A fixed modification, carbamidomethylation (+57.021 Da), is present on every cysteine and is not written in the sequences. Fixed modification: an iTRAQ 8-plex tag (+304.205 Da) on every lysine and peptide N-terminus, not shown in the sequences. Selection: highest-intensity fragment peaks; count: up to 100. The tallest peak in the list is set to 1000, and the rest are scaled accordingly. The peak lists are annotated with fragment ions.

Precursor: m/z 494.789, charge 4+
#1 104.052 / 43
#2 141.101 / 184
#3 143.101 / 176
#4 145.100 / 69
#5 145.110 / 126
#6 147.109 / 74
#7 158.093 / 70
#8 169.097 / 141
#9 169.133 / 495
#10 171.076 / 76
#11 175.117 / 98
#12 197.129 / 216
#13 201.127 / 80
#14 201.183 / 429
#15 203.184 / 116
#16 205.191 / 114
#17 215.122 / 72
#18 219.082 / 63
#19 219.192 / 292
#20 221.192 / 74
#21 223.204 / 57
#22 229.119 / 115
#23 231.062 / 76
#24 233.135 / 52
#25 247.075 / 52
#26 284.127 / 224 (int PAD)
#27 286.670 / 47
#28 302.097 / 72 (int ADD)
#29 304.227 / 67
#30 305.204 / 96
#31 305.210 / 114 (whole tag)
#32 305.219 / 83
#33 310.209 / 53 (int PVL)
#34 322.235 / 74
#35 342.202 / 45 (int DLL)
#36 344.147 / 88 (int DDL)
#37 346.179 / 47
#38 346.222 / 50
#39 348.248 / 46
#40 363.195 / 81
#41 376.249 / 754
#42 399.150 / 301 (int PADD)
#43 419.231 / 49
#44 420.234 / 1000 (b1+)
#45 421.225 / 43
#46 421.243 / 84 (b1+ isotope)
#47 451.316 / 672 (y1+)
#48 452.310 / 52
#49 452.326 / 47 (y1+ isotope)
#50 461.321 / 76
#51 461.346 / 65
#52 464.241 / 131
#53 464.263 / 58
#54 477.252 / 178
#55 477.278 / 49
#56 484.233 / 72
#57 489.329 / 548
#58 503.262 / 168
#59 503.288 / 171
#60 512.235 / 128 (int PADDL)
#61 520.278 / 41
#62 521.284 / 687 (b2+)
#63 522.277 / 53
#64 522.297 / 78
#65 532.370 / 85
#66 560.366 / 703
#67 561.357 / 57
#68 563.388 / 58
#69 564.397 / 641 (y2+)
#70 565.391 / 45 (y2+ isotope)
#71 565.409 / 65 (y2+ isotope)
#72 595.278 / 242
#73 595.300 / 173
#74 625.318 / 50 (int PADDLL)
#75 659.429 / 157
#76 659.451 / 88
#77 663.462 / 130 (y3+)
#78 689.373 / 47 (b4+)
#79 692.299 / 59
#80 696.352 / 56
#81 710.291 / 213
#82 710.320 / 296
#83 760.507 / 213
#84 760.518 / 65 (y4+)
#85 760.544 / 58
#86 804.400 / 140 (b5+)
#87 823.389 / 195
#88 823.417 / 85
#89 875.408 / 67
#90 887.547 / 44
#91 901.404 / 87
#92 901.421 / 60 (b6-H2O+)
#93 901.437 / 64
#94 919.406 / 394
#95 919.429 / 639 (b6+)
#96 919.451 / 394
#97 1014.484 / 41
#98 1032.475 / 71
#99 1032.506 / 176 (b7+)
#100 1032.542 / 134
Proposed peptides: {"DTPADDLLAPVLK": 0.99}
Formula: C75[13C]14H150N20[15N]2O27; Monoisotopic mass: 1975.1451 Da; Share of listed intensity explained: 35%; Bond coverage: 10 of 12; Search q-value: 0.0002; Species: Arachis hypogaea; Measured neutral mass: 1975.127 Da; Residues whose order the peaks leave open: P3-A4, L8-A9

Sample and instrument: The sample was taken from Arachis hypogaea. Sample details: run type: fraction series; material: shell; extract: high-pH reversed-phase peptide fraction; itraq channels: mixed treatment conditions. For digestion, trypsin was used. MS used: TripleTOF 5600.